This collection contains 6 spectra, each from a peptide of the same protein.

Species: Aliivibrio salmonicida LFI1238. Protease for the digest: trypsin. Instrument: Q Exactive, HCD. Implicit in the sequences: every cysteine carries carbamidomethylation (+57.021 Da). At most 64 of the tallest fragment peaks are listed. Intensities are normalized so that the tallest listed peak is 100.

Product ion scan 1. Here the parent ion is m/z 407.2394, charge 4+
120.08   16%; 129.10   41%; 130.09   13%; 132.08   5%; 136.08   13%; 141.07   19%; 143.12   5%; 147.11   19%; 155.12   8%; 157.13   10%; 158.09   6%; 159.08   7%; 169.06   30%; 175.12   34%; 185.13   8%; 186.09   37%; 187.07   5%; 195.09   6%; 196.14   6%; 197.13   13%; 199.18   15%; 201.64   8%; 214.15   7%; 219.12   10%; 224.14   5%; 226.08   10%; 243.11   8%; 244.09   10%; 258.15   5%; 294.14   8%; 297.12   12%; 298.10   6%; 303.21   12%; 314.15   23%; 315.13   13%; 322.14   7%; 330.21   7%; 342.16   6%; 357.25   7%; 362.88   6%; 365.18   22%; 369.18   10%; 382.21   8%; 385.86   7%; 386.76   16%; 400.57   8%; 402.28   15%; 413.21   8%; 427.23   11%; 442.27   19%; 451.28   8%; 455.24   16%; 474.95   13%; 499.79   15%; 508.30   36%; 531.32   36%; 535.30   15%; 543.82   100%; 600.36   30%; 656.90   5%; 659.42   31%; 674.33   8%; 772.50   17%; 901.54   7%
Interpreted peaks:
175.12,y1 +R
303.21,y2 +K
402.28,y3 +V
201.64,y3++
531.32,y4 +E
659.42,y5 +K
330.21,y5++
772.50,y6 +L
386.76,y6++
901.54,y7 +E
451.28,y7++
508.30,y8++ +N
543.82,y9++ +A
362.88,y9+++
600.36,y10++ +I
400.57,y10+++
656.90,y11++ +L
186.09,b2 +AN
314.15,b3 +Q
427.23,b4 +L
442.27,y7-H2O++
499.79,y8-NH3++
535.30,y9-NH3++
169.06,b2-NH3
297.12,b3-NH3
158.09,a2
157.13,int(IA-CO)
185.13,int(IA)
226.08,int(NE-H2O)
243.11,int(NQ)
244.09,int(NE)
258.15,int(KE)
315.13,int(ANE)
Candidate: ANQLIANELKEVKR
Est. probability: 99%

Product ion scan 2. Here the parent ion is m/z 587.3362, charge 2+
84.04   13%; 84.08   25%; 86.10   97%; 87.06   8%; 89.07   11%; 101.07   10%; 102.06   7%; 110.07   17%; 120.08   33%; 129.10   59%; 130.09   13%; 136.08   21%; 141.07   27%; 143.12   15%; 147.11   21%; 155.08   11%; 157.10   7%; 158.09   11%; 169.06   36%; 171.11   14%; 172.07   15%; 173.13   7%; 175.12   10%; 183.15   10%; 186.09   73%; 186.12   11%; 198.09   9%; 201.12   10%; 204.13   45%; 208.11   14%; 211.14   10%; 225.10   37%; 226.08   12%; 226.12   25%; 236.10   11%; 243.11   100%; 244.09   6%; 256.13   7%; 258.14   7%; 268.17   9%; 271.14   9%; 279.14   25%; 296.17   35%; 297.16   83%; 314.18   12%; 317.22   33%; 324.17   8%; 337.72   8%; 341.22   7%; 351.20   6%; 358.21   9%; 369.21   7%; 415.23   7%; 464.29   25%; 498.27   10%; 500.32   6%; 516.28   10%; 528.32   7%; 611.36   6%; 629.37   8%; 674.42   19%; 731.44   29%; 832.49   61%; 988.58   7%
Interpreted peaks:
147.11,y1 +K
204.13,y2 +G
317.22,y3 +L
464.29,y4 +F
674.42,y6 +PL
337.72,y6++
731.44,y7 +G
832.49,y8 +T
988.58,y10 +GV
186.09,b2 +AN
243.11,b3 +G
129.10,y1-H2O
130.09,y1-NH3
186.12,y2-H2O
169.06,b2-NH3
225.10,b3-H2O
226.08,b3-NH3
324.17,b4-H2O
158.09,a2
143.12,int(LG-CO)
155.08,int(GP)
157.10,int(GV)
171.11,int(LG)
172.07,int(NG)
173.13,int(VT-CO)
183.15,int(PL-CO)
201.12,int(VT)
211.14,int(PL)
256.13,int(TGP)
258.14,int(GVT)
268.17,int(GPL)
271.14,int(NGV)
358.21,int(PLF)
369.21,int(TGPL)
415.23,int(GPLF)
528.32,int(PLFLG)
84.08,imm K-NH3
86.10,imm L/I
87.06,imm N
120.08,imm F
Candidate: ANGVTGPLFLGK
Est. probability: 99%

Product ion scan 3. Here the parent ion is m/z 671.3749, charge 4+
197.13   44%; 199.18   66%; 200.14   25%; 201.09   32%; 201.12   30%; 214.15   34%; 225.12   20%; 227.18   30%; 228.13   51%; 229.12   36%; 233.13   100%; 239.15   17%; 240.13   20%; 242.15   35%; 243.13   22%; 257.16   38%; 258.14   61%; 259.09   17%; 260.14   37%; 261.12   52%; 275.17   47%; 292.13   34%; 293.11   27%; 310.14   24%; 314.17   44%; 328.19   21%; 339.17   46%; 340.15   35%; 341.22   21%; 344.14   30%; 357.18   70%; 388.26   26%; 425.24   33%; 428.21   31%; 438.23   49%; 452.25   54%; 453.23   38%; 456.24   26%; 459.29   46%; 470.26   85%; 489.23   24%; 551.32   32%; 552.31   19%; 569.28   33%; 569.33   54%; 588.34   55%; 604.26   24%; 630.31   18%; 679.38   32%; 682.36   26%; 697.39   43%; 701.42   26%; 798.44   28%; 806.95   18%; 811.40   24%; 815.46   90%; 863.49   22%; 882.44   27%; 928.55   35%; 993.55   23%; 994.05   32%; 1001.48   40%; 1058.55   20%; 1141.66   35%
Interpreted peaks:
275.17,y2 +QK
388.26,y3 +I
459.29,y4 +A
588.34,y5 +E
701.42,y6 +I
815.46,y7 +N
928.55,y8 +I
1141.66,y10 +NV
806.95,y14++
863.49,y15++ +I
993.55,y17++ +PY
242.15,b2 +QI
357.18,b3 +D
470.26,b4 +L
569.33,b5 +V
697.39,b6 +Q
257.16,y2-H2O
258.14,y2-NH3
798.44,y7-NH3
225.12,b2-NH3
339.17,b3-H2O
340.15,b3-NH3
452.25,b4-H2O
453.23,b4-NH3
551.32,b5-H2O
552.31,b5-NH3
679.38,b6-H2O
214.15,a2
200.14,int(VQ-CO)
201.09,int(EA)
201.12,int(ID-CO)
228.13,int(VQ)
229.12,int(ID)
233.13,int(PY-CO)
243.13,int(IE)
261.12,int(PY)
314.17,int(IEA)
328.19,int(DLV)
341.22,int(LVQ)
344.14,int(IDD)
428.21,int(NIEA)
456.24,int(DLVQ)
489.23,int(PYID)
604.26,int(PYIDD)
994.05,y17++ isotope
Candidate: QIDLVQPYIDDLKNVINIEAIQK
Est. probability: 99%

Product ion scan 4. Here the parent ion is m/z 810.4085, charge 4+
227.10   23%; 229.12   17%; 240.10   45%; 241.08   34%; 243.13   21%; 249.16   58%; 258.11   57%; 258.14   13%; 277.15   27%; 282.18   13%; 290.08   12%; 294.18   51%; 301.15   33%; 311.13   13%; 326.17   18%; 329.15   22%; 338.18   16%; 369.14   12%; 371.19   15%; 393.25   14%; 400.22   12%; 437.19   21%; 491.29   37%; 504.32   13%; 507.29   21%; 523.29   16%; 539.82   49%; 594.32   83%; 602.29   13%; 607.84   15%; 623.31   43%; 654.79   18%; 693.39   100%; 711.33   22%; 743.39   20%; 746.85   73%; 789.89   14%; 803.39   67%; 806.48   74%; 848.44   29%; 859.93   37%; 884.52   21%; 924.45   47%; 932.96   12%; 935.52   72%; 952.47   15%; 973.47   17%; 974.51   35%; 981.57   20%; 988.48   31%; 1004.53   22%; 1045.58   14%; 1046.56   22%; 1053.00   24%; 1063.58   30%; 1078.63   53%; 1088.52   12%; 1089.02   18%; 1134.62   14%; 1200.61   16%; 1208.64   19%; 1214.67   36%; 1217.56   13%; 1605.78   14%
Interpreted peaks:
294.18,y2 +FK
393.25,y3 +V
507.29,y4 +N
594.32,y5 +S
693.39,y6 +V
806.48,y7 +I
935.52,y8 +E
1063.58,y9 +Q
1134.62,y10 +A
277.15,b2 +IY
437.19,b3 +C
654.79,b11++
711.33,b12++ +L
746.85,b13++ +A
1605.78,b14 +L
803.39,b14++
859.93,b15++ +I
924.45,b16++ +E
988.48,b17++ +Q
1053.00,b18++ +E
1088.52,b19++ +A
1045.58,y9-H2O
1046.56,y9-NH3
523.29,y9-H2O++
249.16,a2
240.10,int(EQ-H2O)
243.13,int(IE)
258.11,int(EQ)
290.08,int(CE)
301.15,int(VSN)
311.13,int(QEA-H2O)
329.15,int(QEA)
371.19,int(IEQ)
400.22,int(VSNV)
1089.02,b19++ isotope
Candidate: IYCESFKGADHLALIEQEAQEIVSNVFK
Est. probability: 99%

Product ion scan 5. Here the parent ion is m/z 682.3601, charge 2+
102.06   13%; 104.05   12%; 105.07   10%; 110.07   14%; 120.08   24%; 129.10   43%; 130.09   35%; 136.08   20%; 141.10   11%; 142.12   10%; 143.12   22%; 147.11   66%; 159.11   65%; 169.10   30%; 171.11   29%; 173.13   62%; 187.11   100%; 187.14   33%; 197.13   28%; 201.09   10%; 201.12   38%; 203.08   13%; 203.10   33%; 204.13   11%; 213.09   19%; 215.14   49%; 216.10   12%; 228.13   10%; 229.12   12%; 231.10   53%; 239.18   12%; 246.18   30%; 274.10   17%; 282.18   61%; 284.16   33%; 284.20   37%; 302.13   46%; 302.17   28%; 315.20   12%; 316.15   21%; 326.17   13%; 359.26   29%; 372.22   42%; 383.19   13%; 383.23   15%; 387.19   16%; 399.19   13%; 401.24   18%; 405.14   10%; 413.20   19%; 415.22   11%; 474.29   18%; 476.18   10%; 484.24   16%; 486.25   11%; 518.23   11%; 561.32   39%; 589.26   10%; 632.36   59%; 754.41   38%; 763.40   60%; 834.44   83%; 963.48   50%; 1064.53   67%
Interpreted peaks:
147.11,y1 +K
246.18,y2 +V
359.26,y3 +L
474.29,y4 +D
561.32,y5 +S
632.36,y6 +A
763.40,y7 +M
834.44,y8 +A
963.48,y9 +E
1064.53,y10 +T
187.11,b2 +VS
401.24,b4 +IT
129.10,y1-H2O
130.09,y1-NH3
169.10,b2-H2O
282.18,b3-H2O
383.23,b4-H2O
159.11,a2
173.13,int(SI-CO)
187.14,int(IT-CO)
197.13,int(IT-H2O)
201.09,int(EA)
201.12,int(SI)
203.08,int(AM)
203.10,int(TE-CO)
213.09,int(TE-H2O)
215.14,int(IT)
229.12,int(DL)
231.10,int(TE)
274.10,int(ASD)
284.16,int(SIT-H2O)
302.13,int(TEA)
302.17,int(SIT)
316.15,int(SDL)
387.19,int(ASDL)
405.14,int(MASD)
415.22,int(ITEA)
102.06,imm E
104.05,imm M
Candidate: VSITEAMASDLVK
Est. probability: 99%

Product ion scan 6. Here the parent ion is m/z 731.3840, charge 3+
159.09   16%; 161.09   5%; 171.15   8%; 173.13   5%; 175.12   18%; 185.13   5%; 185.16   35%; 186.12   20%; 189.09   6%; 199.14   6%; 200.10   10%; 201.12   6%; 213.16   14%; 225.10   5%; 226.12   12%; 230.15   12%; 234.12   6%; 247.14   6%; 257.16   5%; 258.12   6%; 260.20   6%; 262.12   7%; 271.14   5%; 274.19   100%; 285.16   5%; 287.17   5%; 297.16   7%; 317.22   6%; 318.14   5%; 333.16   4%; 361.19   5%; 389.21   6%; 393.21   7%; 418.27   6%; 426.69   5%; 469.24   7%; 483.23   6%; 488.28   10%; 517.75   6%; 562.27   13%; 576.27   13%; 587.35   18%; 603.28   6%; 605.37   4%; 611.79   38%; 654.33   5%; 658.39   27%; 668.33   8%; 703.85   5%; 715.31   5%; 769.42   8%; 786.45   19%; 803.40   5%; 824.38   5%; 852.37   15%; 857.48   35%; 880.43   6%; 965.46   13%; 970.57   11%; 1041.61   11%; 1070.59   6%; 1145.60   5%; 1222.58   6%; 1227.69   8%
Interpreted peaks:
175.12,y1 +R
274.19,y2 +V
389.21,y3 +D
488.28,y4 +V
587.35,y5 +V
658.39,y6 +A
786.45,y7 +Q
857.48,y8 +A
970.57,y9 +I
1041.61,y10 +A
1227.69,y11 +W
189.09,b2 +ST
715.31,b6
852.37,b7 +H
426.69,b7++
965.46,b8 +I
483.23,b8++
576.27,b9++ +W
1222.58,b10 +A
611.79,b10++
668.33,b11++ +I
703.85,b12++ +A
803.40,b14++ +QA
257.16,y2-NH3
769.42,y7-NH3
318.14,b3-H2O
603.28,b10-NH3++
161.09,a2
824.38,a7
171.15,int(VV-CO)
185.13,int(AI)
199.14,int(VV)
200.10,int(AQ)
234.12,int(FN-CO)
258.12,int(WA)
262.12,int(FN)
271.14,int(AQA)
159.09,imm W
Candidate: STFNQHHIWAIAQAVVDVR
Est. probability: 99%

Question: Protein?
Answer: Phosphoglucomutase (pgm, B6EHM4).

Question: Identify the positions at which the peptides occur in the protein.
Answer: STFNQHHIWAIAQAVVDVR (54-72), ANGVTGPLFLGK (74-85), ANQLIANELKEVKR (177-190), VSITEAMASDLVK (191-203), QIDLVQPYIDDLKNVINIEAIQK (204-226), IYCESFKGADHLALIEQEAQEIVSNVFK (517-544).

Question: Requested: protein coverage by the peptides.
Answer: Coverage 20% (109/548 residues).